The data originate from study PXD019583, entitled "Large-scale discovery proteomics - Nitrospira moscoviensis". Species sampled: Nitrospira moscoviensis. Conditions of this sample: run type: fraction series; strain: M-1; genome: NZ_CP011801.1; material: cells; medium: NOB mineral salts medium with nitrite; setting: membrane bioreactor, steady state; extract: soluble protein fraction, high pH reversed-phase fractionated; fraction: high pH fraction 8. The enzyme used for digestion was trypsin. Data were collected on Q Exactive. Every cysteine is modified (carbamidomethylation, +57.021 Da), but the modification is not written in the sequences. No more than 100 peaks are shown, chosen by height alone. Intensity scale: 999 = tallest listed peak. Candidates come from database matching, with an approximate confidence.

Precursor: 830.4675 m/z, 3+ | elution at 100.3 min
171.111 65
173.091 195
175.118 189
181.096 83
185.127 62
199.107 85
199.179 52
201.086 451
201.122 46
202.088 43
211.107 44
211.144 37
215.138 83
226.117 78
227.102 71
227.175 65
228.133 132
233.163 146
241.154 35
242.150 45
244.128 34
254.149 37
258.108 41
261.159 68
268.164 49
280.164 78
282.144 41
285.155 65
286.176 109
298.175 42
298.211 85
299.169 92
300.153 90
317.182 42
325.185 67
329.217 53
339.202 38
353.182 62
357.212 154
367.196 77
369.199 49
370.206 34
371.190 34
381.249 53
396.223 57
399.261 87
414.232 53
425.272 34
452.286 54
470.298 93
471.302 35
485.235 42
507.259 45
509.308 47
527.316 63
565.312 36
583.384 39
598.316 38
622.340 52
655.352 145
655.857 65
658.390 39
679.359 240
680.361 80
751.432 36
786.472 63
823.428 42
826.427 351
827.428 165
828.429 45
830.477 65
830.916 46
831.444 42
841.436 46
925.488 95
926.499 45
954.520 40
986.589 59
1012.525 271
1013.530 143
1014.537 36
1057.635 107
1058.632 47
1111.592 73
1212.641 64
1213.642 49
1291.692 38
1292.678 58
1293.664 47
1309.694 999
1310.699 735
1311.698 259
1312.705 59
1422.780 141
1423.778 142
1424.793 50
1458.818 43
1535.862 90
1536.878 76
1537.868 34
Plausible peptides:
1. AEVQGLATAILLPTVSVFGGPVGHR: firm
Modifications: none
Formula: C113H185N31O32
Calculated monoisotopic mass: 2488.3802 Da
Error: +0.2 ppm
Bonds covered: 18 of 24
Source protein: Bifunctional IPC transferase and DIPP synthase (NITMOv2_0605, A0A0K2G7U2)
Assignments: 171.111 (int GL); 173.091 (a2); 175.118 (y1); 181.096 (int PT-H2O); 185.127 (int LA); 199.107 (int PT); 199.179 (int IL-CO); 201.086 (b2); 201.122 (int TV); 202.088 (b2+i); 211.144 (int LP); 226.117 (int ATA-H2O); 227.175 (int IL); 228.133 (int VQ); 242.150 (int GLA); 244.128 (int ATA); 254.149 (int GPV); 268.164 (int LAT-H2O); 280.164 (int PTV-H2O); 282.144 (b3-H2O); 285.155 (int VQG); 286.176 (int LAT); 298.175 (int PTV); 298.211 (int AIL); 299.169 (int QGL); 300.153 (b3); 357.212 (int LATA); 369.199 (y3); 370.206 (int QGLA); 399.261 (int TAIL); 425.272 (int LLPT); 485.235 (b5); 565.312 (y5); 598.316 (b6); 622.340 (y6); 655.352 (y13²⁺); 655.857 (y13²⁺+i); 679.359 (y7); 680.361 (y7+i); 823.428 (b9-H2O); 826.427 (y8); 827.428 (y8+i); 828.429 (y8+2i); 841.436 (b9); 925.488 (y9); 926.499 (y9+i); 954.520 (b10); 1012.525 (y10); 1013.530 (y10+i); 1014.537 (y10+2i); 1111.592 (y11); 1212.641 (y12); 1213.642 (y12+i); 1291.692 (y13-H2O); 1292.678 (y13-NH3); 1309.694 (y13); 1310.699 (y13+i); 1311.698 (y13+2i); 1312.705 (y13+3i); 1422.780 (y14); 1423.778 (y14+i); 1424.793 (y14+2i); 1535.862 (y15); 1536.878 (y15+i); 1537.868 (y15+2i)